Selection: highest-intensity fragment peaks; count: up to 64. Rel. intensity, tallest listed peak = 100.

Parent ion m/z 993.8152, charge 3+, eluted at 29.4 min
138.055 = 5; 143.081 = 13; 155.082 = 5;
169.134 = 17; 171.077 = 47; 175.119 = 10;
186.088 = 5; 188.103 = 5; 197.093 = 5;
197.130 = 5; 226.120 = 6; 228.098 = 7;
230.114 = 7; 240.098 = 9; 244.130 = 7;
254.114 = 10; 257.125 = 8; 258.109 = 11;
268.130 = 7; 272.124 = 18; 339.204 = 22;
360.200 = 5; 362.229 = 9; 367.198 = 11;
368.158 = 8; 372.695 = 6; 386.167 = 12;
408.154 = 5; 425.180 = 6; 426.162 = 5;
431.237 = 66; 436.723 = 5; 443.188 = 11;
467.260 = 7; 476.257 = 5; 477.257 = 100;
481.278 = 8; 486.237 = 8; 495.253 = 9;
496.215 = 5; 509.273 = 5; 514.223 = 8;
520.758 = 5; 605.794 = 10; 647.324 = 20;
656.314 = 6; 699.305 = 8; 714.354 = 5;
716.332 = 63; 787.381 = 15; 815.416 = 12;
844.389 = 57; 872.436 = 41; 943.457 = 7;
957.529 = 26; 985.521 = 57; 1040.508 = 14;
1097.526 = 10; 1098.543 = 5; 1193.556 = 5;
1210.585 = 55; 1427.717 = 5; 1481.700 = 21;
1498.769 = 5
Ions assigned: 143.081 = int(P(+15.99)G-CO), 155.082 = int(GP), 169.134 = int(PV-CO), 171.077 = int(P(+15.99)G), 175.119 = y1, 186.088 = int(QG), 197.130 = int(PV), 226.120 = int(GPA), 240.098 = int(P(+15.99)GS-H2O), 254.114 = int(P(+15.99)GT-H2O), 257.125 = int(QGA), 258.109 = int(P(+15.99)GS), 268.130 = int(P(+15.99)GP), 272.124 = int(P(+15.99)GT), 339.204 = int(PAGL), 360.200 = y3, 362.229 = b1, 367.198 = int(P(+15.99)GPV), 386.167 = int(P(+15.99)GSQ), 431.237 = y4, 443.188 = int(P(+15.99)GSQG), 477.257 = b2, 495.253 = int(P(+15.99)GPVGA), 509.273 = int(P(+15.99)GPAGL), 514.223 = int(P(+15.99)GSQGA), 520.758 = y11^2, 605.794 = y13^2, 647.324 = b4, 656.314 = y14^2, 699.305 = y7-NH3, 716.332 = y7, 787.381 = y8, 815.416 = b6, 844.389 = y9, 872.436 = b7, 943.457 = y10, 957.529 = a8, 985.521 = b8, 1040.508 = y11, 1097.526 = y12, 1193.556 = y13-NH3, 1210.585 = y13, 1427.717 = b13, 1481.700 = y16, 1498.769 = b14
Best candidate: (+304.21)-GDP(+15.99)GPAGLP(+15.99)GSQGAP(+15.99)GTP(+15.99)GPVGAP(+15.99)GDAGQR
Match confidence: 75%
Close rivals: none in contention

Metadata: Biological source: Capra hircus. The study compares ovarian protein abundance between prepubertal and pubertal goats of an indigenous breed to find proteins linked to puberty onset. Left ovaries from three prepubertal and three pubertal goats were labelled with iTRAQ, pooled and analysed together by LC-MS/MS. Digestion enzyme: trypsin. The instrument in this experiment was Q Exactive HF.